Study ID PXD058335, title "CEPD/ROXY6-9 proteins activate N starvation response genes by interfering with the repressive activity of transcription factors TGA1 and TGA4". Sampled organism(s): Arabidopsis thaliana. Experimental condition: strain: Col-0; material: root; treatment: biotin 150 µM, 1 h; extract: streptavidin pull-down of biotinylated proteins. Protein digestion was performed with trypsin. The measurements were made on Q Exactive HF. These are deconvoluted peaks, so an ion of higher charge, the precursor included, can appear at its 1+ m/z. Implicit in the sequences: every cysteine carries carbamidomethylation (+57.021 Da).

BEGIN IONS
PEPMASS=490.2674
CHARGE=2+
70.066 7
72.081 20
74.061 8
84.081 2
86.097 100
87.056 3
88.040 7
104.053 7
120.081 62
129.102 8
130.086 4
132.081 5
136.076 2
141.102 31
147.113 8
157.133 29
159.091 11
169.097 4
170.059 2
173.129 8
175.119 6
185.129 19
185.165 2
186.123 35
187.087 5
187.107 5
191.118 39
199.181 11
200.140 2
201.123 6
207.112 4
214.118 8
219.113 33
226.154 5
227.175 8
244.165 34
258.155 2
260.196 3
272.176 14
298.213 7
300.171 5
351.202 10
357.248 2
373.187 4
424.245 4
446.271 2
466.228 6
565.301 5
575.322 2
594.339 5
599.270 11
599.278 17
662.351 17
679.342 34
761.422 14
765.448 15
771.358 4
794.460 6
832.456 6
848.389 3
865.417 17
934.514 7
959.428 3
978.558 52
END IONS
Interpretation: FAVSMSIPK - 99%
Mods: none; Chemical formula: C45H74N10O12S; Calculated monoisotopic mass: 978.5208 Da; Error: -0.6 ppm; Explained intensity: 48%; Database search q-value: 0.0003; Precursor neutral mass: 978.520 Da
Interpreted peaks:
y1 147.11
y2 244.17
y3 357.25
y5 575.32
y6 662.35
y7 761.42
y8 832.46
b2 219.11
y1-H2O 129.10
y1-NH3 130.09
y2-H2O 226.15
b3-H2O 300.17
a2 191.12
int. VS-H2O 169.10
int. SI-CO 173.13
int. VS 187.11
int. SI 201.12
immonium P 70.07
immonium V 72.08
immonium K-NH3 84.08
immonium L/I 86.10
immonium M 104.05
immonium F 120.08